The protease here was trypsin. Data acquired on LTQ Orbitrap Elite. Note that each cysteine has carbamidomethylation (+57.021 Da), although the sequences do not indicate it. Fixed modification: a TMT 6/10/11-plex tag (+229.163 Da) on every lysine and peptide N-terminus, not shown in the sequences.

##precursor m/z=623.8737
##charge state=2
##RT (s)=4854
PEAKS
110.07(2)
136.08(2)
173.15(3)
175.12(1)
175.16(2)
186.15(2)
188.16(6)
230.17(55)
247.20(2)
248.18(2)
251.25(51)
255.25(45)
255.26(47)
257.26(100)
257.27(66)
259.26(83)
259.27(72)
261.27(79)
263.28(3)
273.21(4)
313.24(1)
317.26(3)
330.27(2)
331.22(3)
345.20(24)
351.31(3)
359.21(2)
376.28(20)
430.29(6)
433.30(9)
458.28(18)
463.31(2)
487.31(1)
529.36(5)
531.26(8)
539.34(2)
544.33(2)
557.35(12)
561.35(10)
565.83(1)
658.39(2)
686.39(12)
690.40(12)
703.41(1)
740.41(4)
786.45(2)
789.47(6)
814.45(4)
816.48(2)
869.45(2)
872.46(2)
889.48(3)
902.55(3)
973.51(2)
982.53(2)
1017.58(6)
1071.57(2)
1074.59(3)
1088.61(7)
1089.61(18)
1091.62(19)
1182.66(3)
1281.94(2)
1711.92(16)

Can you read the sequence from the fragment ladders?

For precursor m/z 623.8737 and charge 2+: neutral mass 1245.733 Da.

In the y series, reading runs from the C-terminus and begins at water plus a proton (19.018):
y1 376.28: +357.26 = K(+229.16)
y2 433.30: +57.02 = G
y3 561.35: +128.05 = Q
y4 690.40: +129.05 = E
y5 789.47: +99.07 = V
y6 902.55: +113.08 = L/I
Subtract the last y ion from the whole peptide (MH+): 344.19 = D with the terminal +229.16

b series from the N-terminal end, starting value H+ (1.007):
b1 345.20: +344.19 = D with the terminal +229.16
b2 458.28: +113.08 = L/I
b3 557.35: +99.07 = V
b4 686.39: +129.04 = E
b5 814.45: +128.06 = Q
Gap between the last b ion and the whole peptide (MH+, less water): 414.28 = a gap (could be G + K(+229.16), in either order)

DLVEQGK, calculated mass 1245.733 Da, is the peptide that was matched. The mass differences alone cannot distinguish L from I.

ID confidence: 99%
Identified fragments: 230.17 is whole tag, 345.20 is b1, 376.28 is y1, 430.29 is a2, 433.30 is y2, 458.28 is b2, 529.36 is a3, 539.34 is b3-H2O, 544.33 is y3-NH3, 557.35 is b3, 561.35 is y3, 658.39 is a4, 686.39 is b4, 690.40 is y4, 786.45 is a5, 789.47 is y5, 814.45 is b5, 902.55 is y6